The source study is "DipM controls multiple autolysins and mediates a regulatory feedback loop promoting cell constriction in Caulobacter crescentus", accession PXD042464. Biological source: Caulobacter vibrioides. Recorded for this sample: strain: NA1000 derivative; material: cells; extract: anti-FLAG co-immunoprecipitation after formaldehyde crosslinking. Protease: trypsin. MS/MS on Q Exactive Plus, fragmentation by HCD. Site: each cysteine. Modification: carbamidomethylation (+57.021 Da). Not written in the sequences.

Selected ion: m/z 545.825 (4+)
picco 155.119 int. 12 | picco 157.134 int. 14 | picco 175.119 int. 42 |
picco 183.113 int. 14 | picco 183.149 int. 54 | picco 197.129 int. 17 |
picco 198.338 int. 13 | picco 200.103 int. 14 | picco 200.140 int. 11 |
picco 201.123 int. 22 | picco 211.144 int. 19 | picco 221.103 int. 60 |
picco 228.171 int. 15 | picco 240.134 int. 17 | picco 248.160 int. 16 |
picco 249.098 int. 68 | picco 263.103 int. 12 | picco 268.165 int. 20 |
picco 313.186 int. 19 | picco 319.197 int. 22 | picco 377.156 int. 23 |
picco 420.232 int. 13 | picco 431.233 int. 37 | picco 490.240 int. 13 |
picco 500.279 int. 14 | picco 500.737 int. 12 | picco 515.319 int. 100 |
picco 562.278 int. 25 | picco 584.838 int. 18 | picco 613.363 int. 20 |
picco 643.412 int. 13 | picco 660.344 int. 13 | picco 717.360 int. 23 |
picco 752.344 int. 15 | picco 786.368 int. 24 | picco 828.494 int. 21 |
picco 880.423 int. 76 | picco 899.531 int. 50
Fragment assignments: 248.160 [y2 +TK], 319.197 [y3 +A], 515.319 [y5 +PV], 643.412 [y6 +K], 828.494 [y8 +GQ], 899.531 [y9 +A], 200.140 [b2 +KA], 500.279 [b5 +QTA], 613.363 [b6 +L], 584.838 [b11(2+)], 201.123 [y4-17(2+)], 183.113 [b2-17], 420.232 [b8-17(2+)], 268.165 [internal PVA], 313.186 [internal LQA]
Assignment: KAQTALKDLQAIAGQKPVATK [near certain, 99%]
Mods: none; Formula: C96H170N28O29; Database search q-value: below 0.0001; Taxon: Caulobacter vibrioides; Neutral mass: 2179.271 Da